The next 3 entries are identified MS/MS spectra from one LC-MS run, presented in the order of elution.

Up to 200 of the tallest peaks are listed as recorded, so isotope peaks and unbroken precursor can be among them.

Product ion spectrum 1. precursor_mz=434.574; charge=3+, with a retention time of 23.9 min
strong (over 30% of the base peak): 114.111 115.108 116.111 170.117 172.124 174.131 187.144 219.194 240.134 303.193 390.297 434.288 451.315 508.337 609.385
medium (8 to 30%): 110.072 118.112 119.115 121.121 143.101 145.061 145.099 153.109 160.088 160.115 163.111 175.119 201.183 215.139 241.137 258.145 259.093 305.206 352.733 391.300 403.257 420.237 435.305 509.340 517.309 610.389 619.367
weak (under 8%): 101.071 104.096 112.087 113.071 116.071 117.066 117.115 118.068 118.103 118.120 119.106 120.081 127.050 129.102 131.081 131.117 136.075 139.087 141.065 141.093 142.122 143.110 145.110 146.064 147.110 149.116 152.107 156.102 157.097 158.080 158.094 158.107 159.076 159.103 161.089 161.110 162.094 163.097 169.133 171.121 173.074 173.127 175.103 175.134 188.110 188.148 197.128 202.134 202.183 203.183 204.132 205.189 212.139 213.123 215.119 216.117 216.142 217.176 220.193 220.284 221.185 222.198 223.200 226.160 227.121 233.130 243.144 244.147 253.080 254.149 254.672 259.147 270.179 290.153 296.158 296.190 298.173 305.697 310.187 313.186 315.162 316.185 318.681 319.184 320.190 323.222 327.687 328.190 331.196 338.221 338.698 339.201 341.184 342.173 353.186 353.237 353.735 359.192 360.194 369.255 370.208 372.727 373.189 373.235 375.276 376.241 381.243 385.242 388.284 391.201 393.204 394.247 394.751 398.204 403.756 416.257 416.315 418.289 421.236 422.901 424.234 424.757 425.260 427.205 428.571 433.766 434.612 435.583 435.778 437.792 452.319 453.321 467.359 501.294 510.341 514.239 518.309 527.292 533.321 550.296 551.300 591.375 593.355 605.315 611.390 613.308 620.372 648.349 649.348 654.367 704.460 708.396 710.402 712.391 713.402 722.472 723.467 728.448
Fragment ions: [(175.12, "y1"), (416.26, "y3"), (517.31, "y4"), (654.37, "y5"), (327.69, "y5++"), (420.24, "b1"), (533.32, "b2"), (648.35, "b3"), (393.20, "b4++"), (158.09, "y1-NH3"), (318.68, "y5-H2O++"), (428.57, "precursor-H2O+++"), (101.07, "immonium Q"), (110.07, "immonium H"), (112.09, "immonium R-NH3"), (114.11, "tag reporter"), (115.11, "tag reporter"), (116.11, "tag reporter"), (117.12, "tag reporter"), (118.10, "tag reporter"), (118.11, "tag reporter"), (118.12, "tag reporter"), (119.11, "tag reporter"), (119.12, "tag reporter"), (121.12, "tag reporter"), (328.19, "y5++ M+1"), (518.31, "y4 M+1"), (649.35, "b3 M+1")]
Leading candidate: [iTRAQ8plex]-DLDHTLQR
Assignment confidence: highly likely, 90%
Not ruled out: none found
Modified residues: an iTRAQ 8-plex tag on the N-terminus
Bond coverage: 6 of 7
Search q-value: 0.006
Protein: Dystonin (C7M84_001424, A0A423TTR8)

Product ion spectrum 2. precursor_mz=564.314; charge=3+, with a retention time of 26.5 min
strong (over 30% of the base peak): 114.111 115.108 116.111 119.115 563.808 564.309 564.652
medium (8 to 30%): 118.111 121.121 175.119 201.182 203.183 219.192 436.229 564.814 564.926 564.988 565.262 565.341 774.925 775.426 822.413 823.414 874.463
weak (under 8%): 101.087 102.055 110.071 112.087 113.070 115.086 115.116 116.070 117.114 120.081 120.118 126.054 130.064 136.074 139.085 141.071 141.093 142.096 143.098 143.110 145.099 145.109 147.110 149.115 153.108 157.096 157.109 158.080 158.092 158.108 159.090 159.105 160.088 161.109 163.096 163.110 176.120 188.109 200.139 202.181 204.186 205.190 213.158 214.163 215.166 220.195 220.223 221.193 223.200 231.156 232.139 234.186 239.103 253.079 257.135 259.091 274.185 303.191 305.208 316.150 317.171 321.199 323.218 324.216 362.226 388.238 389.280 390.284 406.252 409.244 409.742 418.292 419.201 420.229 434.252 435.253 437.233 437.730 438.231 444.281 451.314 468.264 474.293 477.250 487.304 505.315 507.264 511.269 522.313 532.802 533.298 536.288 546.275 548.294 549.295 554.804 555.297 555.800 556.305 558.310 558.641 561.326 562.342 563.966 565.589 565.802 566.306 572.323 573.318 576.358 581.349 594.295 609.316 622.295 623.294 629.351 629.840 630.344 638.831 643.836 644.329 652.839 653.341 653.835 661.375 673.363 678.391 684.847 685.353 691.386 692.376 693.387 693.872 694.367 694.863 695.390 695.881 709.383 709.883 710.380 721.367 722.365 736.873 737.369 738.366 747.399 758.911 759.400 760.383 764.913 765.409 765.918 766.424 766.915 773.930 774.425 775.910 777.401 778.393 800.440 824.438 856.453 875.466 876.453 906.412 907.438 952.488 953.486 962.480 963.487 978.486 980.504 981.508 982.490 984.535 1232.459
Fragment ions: [(175.12, "y1"), (274.19, "y2"), (474.29, "y4"), (561.33, "y5"), (777.40, "y7"), (874.46, "y8"), (437.73, "y8++"), (572.32, "y10++"), (629.35, "y11++"), (434.25, "b1"), (548.29, "b2"), (661.38, "b3"), (409.24, "b4++"), (609.32, "b8++"), (652.84, "b9++"), (709.38, "b10++"), (758.91, "b11++"), (157.11, "y1-H2O"), (158.09, "y1-NH3"), (759.40, "y7-H2O"), (760.38, "y7-NH3"), (856.45, "y8-H2O"), (507.26, "y9-NH3++"), (800.44, "b4-NH3"), (984.54, "b6-NH3"), (643.84, "b9-H2O++"), (644.33, "b9-NH3++"), (406.25, "a1"), (558.31, "precursor-H2O+++"), (102.06, "immonium E"), (112.09, "immonium R-NH3"), (114.11, "tag reporter"), (115.11, "tag reporter"), (115.12, "tag reporter"), (116.11, "tag reporter"), (117.11, "tag reporter"), (118.11, "tag reporter"), (119.12, "tag reporter"), (120.12, "tag reporter"), (121.12, "tag reporter"), (176.12, "y1 M+1"), (435.25, "b1 M+1"), (549.30, "b2 M+1"), (558.64, "precursor-H2O+++ M+1"), (653.34, "b9++ M+1"), (709.88, "b10++ M+1"), (710.38, "b10++ M+2"), (875.47, "y8 M+1")]
Leading candidate: [iTRAQ8plex]-ENIRPSESSLVR
Assignment confidence: almost certain, 99%
Not ruled out: none found
Modified residues: an iTRAQ 8-plex tag on the N-terminus
Bond coverage: 10 of 11
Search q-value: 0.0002

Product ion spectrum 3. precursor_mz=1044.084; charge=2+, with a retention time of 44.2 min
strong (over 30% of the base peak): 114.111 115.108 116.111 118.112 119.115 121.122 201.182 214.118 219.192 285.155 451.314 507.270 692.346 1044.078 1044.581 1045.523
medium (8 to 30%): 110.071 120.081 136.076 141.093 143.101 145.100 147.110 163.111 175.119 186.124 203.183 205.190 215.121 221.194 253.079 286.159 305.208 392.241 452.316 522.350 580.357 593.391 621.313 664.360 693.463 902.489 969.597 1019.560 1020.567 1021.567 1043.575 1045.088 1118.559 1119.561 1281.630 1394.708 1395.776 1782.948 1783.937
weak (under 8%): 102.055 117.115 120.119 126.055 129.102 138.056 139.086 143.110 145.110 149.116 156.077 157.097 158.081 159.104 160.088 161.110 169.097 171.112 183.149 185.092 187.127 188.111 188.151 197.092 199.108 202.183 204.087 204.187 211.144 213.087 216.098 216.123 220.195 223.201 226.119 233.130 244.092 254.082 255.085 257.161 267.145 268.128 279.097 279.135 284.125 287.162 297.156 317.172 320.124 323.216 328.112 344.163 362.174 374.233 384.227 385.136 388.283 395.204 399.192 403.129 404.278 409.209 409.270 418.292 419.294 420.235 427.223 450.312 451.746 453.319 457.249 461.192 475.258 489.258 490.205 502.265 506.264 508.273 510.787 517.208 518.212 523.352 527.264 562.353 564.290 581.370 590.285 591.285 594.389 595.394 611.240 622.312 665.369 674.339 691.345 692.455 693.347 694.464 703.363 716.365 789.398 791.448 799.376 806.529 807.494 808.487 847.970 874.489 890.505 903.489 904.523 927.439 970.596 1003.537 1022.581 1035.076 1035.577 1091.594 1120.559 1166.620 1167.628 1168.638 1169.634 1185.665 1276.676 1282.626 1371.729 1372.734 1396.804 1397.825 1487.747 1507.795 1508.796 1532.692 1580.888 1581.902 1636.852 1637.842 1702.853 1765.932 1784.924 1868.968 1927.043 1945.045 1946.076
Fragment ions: [(451.31, "y1"), (580.36, "y2"), (806.53, "y4"), (969.60, "y5"), (1185.67, "y7"), (1395.78, "y9"), (1580.89, "y12"), (392.24, "b1"), (507.27, "b2"), (564.29, "b3"), (621.31, "b4"), (692.35, "b5"), (789.40, "b6"), (902.49, "b7"), (1003.54, "b8"), (1118.56, "b9"), (1281.63, "b10"), (1394.71, "b11"), (1507.80, "b12"), (1636.85, "b13"), (562.35, "y2-H2O"), (489.26, "b2-H2O"), (674.34, "b5-H2O"), (664.36, "a5"), (874.49, "a7"), (1035.08, "precursor-H2O++"), (1044.08, "precursor++"), (226.12, "int(GAP)"), (703.36, "int(PITDYI)"), (102.06, "immonium E"), (136.08, "immonium Y"), (114.11, "tag reporter"), (115.11, "tag reporter"), (116.11, "tag reporter"), (117.12, "tag reporter"), (118.11, "tag reporter"), (119.12, "tag reporter"), (120.12, "tag reporter"), (121.12, "tag reporter"), (452.32, "y1 M+1"), (453.32, "y1 M+2"), (508.27, "b2 M+1"), (622.31, "b4 M+1"), (665.37, "a5 M+1"), (693.35, "b5 M+1"), (903.49, "b7 M+1"), (970.60, "y5 M+1"), (1035.58, "precursor-H2O++ M+1"), (1044.58, "precursor++ M+1"), (1045.09, "precursor++ M+2"), (1119.56, "b9 M+1"), (1120.56, "b9 M+2"), (1282.63, "b10 M+1"), (1508.80, "b12 M+1"), (1581.90, "y12 M+1"), (1637.84, "b13 M+1")]
Leading candidate: [iTRAQ8plex]-SDGGAPITDYIIEK[iTRAQ8plex]
Assignment confidence: almost certain, 99%
Not ruled out: none found
Modified residues: an iTRAQ 8-plex tag on the N-terminus and an iTRAQ 8-plex tag on K14
Bond coverage: 13 of 13
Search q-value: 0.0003
Protein: Projectin (C7M84_009914, A0A423T5F8)

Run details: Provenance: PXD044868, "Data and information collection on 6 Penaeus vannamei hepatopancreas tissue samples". The sample material stems from Penaeus vannamei. Sample conditions: material: hepatopancreas; treatment: white spot syndrome virus infection; time: 12 h post infection. Proteins were cut into peptides with trypsin. Source instrument: Q Exactive HF.